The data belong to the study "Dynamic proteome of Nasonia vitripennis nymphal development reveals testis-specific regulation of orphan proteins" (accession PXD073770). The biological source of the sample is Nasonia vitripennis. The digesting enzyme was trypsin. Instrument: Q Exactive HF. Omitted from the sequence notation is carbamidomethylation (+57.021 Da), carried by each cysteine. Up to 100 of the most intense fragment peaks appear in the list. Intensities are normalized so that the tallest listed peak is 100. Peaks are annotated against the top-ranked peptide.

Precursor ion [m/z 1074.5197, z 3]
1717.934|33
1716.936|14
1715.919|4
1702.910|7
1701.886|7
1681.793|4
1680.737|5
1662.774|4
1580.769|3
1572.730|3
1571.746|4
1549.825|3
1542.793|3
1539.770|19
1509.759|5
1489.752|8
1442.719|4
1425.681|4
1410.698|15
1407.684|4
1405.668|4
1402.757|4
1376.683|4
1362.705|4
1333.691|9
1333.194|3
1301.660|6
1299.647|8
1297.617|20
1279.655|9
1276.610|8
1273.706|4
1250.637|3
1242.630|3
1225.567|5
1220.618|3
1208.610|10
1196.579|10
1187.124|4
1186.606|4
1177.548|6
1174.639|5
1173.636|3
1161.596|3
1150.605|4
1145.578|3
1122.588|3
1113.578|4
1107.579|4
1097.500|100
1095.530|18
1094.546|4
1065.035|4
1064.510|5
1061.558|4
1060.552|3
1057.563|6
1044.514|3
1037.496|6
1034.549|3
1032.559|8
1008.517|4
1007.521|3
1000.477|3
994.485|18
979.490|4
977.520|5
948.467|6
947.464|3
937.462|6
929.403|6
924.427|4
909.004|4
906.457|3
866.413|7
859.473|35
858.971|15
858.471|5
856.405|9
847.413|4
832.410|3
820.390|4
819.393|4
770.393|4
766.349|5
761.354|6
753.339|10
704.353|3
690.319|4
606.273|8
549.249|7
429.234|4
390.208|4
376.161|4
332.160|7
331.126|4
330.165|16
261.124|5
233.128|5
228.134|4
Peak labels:
331.13	DSQ internal
332.16	PAY internal
390.21	y3
549.25	y9^2+
690.32	b6
761.35	b7
766.35	y6
847.41	b16-H2O^2+
856.41	b16^2+
924.43	b8
929.40	y7
1037.50	b9
1097.50	y9
1196.58	y10
1225.57	b11
1297.62	y11
1301.66	b24^2+
1407.68	b13-H2O
1410.70	y12
1425.68	b13
1509.76	y13
Candidates, best first:
#1 MKETAEAYLGMTVTNAVITVPAYFNDSQR with an M+1 precursor (prob. 0.65)
#2 MKETAEAYLGMTVTN(+0.98)AVITVPAYFNDSQR (prob. 0.20)
Either deamidation, or the instrument picked a heavier isotope.
Protein: Heat shock 70 kDa protein cognate 4 (100114493, A0A7M6UWG2)
Protein positions: 127-155
Organism: Nasonia vitripennis
Observed mass: 3220.537 Da (M+1 peak)